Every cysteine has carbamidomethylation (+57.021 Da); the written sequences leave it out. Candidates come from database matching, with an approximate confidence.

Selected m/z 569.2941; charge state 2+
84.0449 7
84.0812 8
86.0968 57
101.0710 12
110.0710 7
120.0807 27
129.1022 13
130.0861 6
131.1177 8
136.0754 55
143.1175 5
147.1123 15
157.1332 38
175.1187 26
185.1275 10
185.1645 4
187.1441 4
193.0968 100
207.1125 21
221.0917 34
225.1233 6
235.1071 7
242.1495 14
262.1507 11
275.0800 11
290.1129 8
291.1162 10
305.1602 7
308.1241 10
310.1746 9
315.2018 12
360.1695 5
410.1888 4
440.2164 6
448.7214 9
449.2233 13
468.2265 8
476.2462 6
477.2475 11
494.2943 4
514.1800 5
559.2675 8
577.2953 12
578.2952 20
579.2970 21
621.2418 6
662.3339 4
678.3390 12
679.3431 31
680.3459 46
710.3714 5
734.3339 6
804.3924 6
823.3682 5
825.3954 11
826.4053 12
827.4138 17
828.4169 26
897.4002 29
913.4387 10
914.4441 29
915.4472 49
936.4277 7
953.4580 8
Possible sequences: {"AIQDTDAIYK": 0.99}
Mods: none
Molecular formula: C50H80N12O18
Calculated monoisotopic mass: 1136.5714 Da
Explained intensity: 30%
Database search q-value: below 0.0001
Source protein: Protein-lysine N-methyltransferase SMYD4 (100117361, A0A7M7QJW7)
Residues: 631-640
Protein's organism: Nasonia vitripennis
Neutral mass: 1136.574 Da
Ions assigned:
imm(L/I): 86.0968
imm(Y): 136.0754
a2: 157.1332
b8: 828.4169
y1: 147.1123
y1-H2O: 129.1022
imm(Q): 101.0710
y7: 825.3954
b2: 185.1275
y2: 310.1746
imm(K-NH3): 84.0812
y8-H2O^2: 468.2265
y8: 953.4580
y5^2: 305.1602
y8-NH3: 936.4277
imm(Q-NH3): 84.0449
y1-NH3: 130.0861
y6: 710.3714
y4: 494.2943

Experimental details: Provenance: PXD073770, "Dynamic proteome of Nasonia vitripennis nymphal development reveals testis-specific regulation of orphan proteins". organism=Nasonia vitripennis. Digestion enzyme: trypsin. The mass spectrometer was Q Exactive HF.